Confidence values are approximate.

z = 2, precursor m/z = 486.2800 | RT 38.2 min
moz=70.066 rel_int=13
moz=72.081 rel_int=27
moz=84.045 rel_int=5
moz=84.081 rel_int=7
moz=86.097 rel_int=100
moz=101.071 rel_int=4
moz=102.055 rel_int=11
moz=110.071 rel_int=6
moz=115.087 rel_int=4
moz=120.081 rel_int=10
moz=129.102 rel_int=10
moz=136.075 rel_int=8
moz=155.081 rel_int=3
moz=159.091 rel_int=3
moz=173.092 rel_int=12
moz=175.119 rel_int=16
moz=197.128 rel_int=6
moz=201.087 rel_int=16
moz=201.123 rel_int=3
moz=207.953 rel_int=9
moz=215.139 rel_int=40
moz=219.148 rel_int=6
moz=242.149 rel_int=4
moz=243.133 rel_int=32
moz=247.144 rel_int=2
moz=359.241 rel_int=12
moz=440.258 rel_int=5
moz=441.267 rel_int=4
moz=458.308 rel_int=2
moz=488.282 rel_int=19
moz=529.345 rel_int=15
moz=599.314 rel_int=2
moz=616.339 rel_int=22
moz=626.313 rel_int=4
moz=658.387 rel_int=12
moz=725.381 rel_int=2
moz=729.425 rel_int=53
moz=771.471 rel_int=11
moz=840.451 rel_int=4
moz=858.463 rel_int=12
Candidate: LELQEALR
Conf.: 99%
Formula: C42H74N12O14
Monoisotopic mass: 970.5447 Da
Share of listed intensity explained: 68%
Bonds covered: 6 of 7
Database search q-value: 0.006
From protein: Cytochrome P450 (RAM_36010, A0A9R0UCE0)
Peaks accounted for: 175.119 y1 | 359.241 y3 | 488.282 y4 | 616.339 y5 | 729.425 y6 | 858.463 y7 | 243.133 b2 | 599.314 y5-NH3 | 840.451 y7-H2O | 215.139 a2 | 173.092 internal EA-CO | 201.087 internal EA | 242.149 internal LQ | 84.045 imm(E-H2O) | 86.097 imm(L/I) | 101.071 imm(Q) | 102.055 imm(E)

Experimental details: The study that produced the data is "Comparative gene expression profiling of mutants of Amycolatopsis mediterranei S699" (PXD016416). The sample originates from Amycolatopsis mediterranei S699. Sample details: material: cells. Protein cleavage by trypsin. Instrument used: Q Exactive.